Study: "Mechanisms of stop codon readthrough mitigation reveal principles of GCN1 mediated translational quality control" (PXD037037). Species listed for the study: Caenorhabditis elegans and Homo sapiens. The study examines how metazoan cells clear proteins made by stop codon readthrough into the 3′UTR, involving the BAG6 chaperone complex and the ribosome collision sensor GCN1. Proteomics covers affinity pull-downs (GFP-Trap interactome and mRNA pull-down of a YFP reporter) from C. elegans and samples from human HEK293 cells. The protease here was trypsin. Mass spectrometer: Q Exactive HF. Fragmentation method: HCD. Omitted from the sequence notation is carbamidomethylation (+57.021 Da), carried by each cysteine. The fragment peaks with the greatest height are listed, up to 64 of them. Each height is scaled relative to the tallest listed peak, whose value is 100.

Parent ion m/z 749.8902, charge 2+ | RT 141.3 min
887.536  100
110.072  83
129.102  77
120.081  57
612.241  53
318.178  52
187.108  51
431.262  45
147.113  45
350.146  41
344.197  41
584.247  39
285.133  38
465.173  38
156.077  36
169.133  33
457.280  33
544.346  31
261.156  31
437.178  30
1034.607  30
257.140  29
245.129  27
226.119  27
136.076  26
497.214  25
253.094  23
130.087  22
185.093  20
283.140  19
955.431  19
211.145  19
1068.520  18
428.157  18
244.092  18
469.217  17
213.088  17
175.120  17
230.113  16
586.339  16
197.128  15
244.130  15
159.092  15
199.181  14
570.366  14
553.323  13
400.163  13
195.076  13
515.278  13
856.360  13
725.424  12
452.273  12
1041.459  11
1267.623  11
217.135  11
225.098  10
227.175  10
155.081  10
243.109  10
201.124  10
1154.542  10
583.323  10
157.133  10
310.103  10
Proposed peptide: DPDHFPFVLLGNK [99%]
Modifications: none
Explained intensity: 73%
Backbone bonds with an ion: 10 of 12
Order not shown by the fragments: D1-P2, P6-F7
Annotation: 110.07 -> H immonium; 120.08 -> F immonium; 129.10 -> y1-H2O; 130.09 -> y1-NH3; 147.11 -> y1; 185.09 -> a2; 195.08 -> b2-H2O; 199.18 -> int. LL-CO; 213.09 -> b2; 217.14 -> int. FP-CO; 225.10 -> int. DH-CO; 227.18 -> int. LL; 244.13 -> y2-NH3; 245.13 -> int. FP; 253.09 -> int. DH; 257.14 -> int. HF-CO; 261.16 -> y2; 285.13 -> int. HF; 310.10 -> b3-H2O; 318.18 -> y3; 344.20 -> int. PFV; 350.15 -> int. PDH; 400.16 -> int. DHF; 431.26 -> y4; 437.18 -> a4; 457.28 -> int. PFVL; 465.17 -> b4; 469.22 -> b8-H2O++; 497.21 -> int. PDHF; 544.35 -> y5; 570.37 -> int. PFVLL; 584.25 -> a5; 586.34 -> y10++; 612.24 -> b5; 856.36 -> b7; 887.54 -> y8; 955.43 -> b8; 1034.61 -> y9; 1068.52 -> b9